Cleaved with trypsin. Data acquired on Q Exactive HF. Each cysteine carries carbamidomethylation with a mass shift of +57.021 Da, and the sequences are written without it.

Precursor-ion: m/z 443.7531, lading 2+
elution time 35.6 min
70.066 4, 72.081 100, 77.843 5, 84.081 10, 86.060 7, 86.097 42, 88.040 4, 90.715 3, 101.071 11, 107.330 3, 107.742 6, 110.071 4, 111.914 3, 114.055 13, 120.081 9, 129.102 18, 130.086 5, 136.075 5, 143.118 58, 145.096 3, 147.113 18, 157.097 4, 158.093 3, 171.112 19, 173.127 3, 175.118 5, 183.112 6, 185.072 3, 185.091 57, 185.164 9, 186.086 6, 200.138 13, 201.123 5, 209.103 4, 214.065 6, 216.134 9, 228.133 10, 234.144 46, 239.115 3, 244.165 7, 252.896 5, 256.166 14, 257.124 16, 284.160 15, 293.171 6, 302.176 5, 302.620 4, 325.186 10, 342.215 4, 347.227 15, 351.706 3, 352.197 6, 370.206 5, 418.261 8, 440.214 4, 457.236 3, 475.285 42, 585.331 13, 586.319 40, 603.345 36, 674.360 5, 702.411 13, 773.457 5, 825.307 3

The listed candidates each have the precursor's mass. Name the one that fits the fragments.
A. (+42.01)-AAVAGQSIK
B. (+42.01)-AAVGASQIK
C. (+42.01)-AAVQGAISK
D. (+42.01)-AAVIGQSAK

C, namely (+42.01)-AAVQGAISK. The counts of b and y ions that match are 11 for A, 10 for B, 13 for C and 9 for D.

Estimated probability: 99%
Assigned peaks:
| m/z | ion |
|---|---|
| 72.08 | Imm-V |
| 143.12 | AV-CO internal |
| 185.09 | b2 |
| 234.14 | y2 |
| 475.29 | y5 |
| 86.10 | Imm-L/I |
| 586.32 | y6-NH3 |
| 603.35 | y6 |
| 171.11 | AV internal |
| 147.11 | y1 |
| 129.10 | y1-H2O |
| 257.12 | QGA internal |
| 284.16 | b3 |
| 347.23 | y3 |
| 256.17 | a3 |
| 702.41 | y7 |
| 114.06 | b1 |
| 585.33 | y6-H2O |
| 200.14 | VQ-CO internal |
| 101.07 | Imm-Q |
| 84.08 | Imm-K-NH3 |
| 228.13 | VQ internal |
| 216.13 | y2-H2O |
| 418.26 | y4 |
| 86.06 | a1 |
| 186.09 | QG internal |
| 293.17 | y6-H2O^2 |
| 130.09 | y1-NH3 |
| 201.12 | y4-NH3^2 |
| 773.46 | y8 |
| 370.21 | QGAI internal |
| 302.18 | y6^2 |
| 157.10 | a2 |
| 158.09 | QG-CO internal |
| 351.71 | y7^2 |